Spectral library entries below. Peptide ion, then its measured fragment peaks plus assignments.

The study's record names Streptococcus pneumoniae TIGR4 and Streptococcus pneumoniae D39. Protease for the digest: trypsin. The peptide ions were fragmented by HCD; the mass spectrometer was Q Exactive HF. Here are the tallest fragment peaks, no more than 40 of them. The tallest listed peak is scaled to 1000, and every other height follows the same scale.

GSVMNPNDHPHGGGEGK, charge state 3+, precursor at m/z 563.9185
127.051 : 98 <b2-H2O>, 129.102 : 308 <y1-H2O>, 130.086 : 99 <y1-NH3>, 147.113 : 156 <y1>, 155.118 : 194,
159.112 : 132, 184.109 : 109 <internal-NP-CO>, 186.124 : 126 <y2-H2O>, 195.076 : 131, 201.069 : 134,
203.121 : 114 <internal-VM-CO>, 204.134 : 521 <y2>, 212.102 : 187 <internal-NP>, 225.098 : 102, 226.118 : 849 <b3-H2O>,
231.113 : 125 <internal-VM>, 235.119 : 169 <internal-HP>, 244.129 : 252 <b3>, 246.090 : 189 <internal-MN>, 327.129 : 451 <internal-PND>,
354.164 : 106, 436.194 : 207, 438.187 : 90, 447.218 : 144 <y5>, 464.186 : 246 <internal-PNDH>,
504.241 : 680 <y6>, 505.238 : 94, 535.223 : 181 <internal-PHGGGE>, 552.740 : 138 <y11++>, 592.256 : 194,
601.270 : 880 <y12++>, 641.291 : 448 <y7>, 658.286 : 177 <y13++>, 698.292 : 102, 720.339 : 188 <y8-H2O>,
738.351 : 1000 <y8>, 740.366 : 105, 990.439 : 119 <y10>, 998.411 : 110, 1201.530 : 189 <y12>
Probability correct: 0.99